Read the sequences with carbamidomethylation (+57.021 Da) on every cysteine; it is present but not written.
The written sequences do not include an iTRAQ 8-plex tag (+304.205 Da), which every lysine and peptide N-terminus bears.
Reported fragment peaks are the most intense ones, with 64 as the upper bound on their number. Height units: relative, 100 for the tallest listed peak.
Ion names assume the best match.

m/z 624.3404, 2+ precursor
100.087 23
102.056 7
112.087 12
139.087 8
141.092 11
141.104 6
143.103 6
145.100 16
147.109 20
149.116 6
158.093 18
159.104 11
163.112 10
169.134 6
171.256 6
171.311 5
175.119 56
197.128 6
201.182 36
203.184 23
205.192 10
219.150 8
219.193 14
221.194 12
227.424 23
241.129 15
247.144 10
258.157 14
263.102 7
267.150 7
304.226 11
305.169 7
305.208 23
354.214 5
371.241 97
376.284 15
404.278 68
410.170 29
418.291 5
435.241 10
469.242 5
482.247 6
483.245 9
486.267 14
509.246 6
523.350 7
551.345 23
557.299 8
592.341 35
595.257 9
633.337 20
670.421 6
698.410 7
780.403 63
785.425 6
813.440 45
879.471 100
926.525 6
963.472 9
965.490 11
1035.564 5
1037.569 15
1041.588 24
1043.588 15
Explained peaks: 175.119 [y1 +R], 435.241 [y3 +LM[Oxidation]], 404.278 [b1 +V], 551.345 [b2 +F], 698.410 [b3 +F], 813.440 [b4 +D], 926.525 [b5 +L], 158.093 [y1-NH3], 258.157 [y2-CH4SO], 371.241 [y3-CH4SO], 486.267 [y4-CH4SO], 780.403 [y6-CH4SO], 376.284 [a1], 523.350 [a2], 670.421 [a3], 592.341 [precursor-CH4SO++], 410.170 [internal FFD], 112.087 [imm R-NH3], 305.208 [intact tag]
Sequences that fit: {"VFFDLM[Oxidation]R": 0.98}
Modified residues: oxidation on M6; Elemental formula: C51[13C]7H90N13[15N]O14S; Theoretical neutral mass: 1246.6687 Da; Error: -2.0 ppm; Cleavages seen: 6 of 6; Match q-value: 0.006; Measured neutral mass: 1246.666 Da; Order taken from the database: none

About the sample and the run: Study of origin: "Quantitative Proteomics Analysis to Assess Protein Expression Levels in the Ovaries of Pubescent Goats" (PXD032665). The material is from Capra hircus. The sample: strain: Anhui white goat; material: ovary; itraq mix: prepubertal and pubertal ovaries. Digestion enzyme: trypsin. Acquired on Q Exactive HF.